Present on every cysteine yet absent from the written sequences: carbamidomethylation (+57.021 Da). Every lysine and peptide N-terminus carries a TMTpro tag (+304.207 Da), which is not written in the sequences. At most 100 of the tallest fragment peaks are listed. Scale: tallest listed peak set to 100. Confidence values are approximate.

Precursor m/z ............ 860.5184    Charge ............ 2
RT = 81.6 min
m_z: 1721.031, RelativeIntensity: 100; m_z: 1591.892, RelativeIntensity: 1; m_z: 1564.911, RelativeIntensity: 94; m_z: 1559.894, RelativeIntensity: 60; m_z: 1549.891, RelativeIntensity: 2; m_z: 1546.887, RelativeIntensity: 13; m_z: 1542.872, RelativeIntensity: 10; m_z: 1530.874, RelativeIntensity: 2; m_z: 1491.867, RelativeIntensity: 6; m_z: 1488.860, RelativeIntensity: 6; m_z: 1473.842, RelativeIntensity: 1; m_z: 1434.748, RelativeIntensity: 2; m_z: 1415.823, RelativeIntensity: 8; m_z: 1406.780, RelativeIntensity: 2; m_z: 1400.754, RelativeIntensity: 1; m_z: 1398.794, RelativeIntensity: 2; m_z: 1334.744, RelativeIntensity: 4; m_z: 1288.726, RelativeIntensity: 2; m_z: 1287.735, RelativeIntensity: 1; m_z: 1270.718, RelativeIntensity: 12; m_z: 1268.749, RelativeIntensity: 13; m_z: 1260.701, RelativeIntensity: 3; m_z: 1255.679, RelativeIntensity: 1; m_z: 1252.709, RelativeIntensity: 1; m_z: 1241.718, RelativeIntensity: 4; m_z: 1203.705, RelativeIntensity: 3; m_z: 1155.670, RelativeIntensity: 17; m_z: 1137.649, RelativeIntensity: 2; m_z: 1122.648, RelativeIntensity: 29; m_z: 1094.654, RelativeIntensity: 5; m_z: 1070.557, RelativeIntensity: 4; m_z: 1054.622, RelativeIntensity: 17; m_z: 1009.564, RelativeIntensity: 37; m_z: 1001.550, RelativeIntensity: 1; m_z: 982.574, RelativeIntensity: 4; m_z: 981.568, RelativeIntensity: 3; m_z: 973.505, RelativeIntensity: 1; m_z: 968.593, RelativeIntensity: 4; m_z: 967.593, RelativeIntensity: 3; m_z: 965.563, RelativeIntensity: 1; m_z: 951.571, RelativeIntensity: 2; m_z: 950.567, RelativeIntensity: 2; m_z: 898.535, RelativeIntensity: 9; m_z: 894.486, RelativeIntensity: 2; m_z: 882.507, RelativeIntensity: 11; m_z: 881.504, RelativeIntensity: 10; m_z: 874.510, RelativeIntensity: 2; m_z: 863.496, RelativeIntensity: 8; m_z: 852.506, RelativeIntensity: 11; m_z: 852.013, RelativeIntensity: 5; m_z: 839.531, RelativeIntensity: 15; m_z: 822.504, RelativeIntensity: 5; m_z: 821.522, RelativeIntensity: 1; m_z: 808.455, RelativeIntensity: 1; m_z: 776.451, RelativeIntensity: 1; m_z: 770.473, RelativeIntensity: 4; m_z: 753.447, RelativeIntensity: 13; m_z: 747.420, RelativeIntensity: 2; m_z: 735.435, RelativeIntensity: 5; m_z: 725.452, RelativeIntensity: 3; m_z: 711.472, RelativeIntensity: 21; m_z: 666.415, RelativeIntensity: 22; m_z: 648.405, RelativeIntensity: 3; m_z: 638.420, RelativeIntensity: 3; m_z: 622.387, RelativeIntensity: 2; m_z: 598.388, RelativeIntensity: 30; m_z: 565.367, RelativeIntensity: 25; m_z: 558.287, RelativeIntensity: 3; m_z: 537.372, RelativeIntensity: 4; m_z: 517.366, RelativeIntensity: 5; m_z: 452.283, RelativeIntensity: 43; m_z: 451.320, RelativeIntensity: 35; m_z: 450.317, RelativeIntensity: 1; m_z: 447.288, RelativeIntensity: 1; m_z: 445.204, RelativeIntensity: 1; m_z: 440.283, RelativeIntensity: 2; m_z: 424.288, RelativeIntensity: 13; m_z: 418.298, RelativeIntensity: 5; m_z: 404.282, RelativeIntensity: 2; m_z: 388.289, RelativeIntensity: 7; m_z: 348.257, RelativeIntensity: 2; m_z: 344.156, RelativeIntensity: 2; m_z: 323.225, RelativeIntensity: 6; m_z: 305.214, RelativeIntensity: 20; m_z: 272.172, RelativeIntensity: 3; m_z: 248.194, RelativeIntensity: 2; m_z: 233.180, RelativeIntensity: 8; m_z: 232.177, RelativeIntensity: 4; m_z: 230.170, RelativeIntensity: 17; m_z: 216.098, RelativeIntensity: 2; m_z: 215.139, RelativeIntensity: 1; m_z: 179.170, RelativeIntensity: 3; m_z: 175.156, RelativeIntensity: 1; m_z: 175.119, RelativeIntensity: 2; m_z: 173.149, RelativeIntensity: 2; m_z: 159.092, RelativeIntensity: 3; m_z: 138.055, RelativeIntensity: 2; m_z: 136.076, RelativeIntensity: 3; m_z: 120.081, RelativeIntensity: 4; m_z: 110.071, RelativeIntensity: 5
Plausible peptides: {"FLTSQQLFK": "99%"}
Molecular formula: C69[13C]14H132N14[15N]4O20 | Cleavages seen: 8 of 8
Peak annotations: F immonium 120.081, int LT 215.139, int SQ 216.098, whole tag 305.214, int SQQ 344.156, a1 424.288, int TSQQ 445.204, y1 451.320, b1 452.283, a2 537.372, b2 565.367, y2 598.388, a3 638.420, b3-H2O 648.405, b3 666.415, y3 711.472, a4 725.452, b4-H2O 735.435, b4 753.447, y4-H2O 821.522, y4-NH3 822.504, y4 839.531, parent-NH3++ 852.013, b5-H2O 863.496, b5 881.504, b5 iso1 882.507, y5-NH3 950.567, y5 967.593, a6 981.568, a6 iso1 982.574, b6 1009.564, y6 1054.622, a7 1094.654, b7 1122.648, y7-H2O 1137.649, y7 1155.670, y8 1268.749

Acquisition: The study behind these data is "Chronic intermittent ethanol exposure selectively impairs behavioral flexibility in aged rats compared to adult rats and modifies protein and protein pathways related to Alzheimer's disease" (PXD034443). The specimen is from Rattus norvegicus. The sample: material: hippocampus; time: young adult (8 weeks old at start); tmt mix: ethanol gavage and water gavage rats; fraction: 24. Digestion was done with trypsin. Instrument | Q Exactive HF.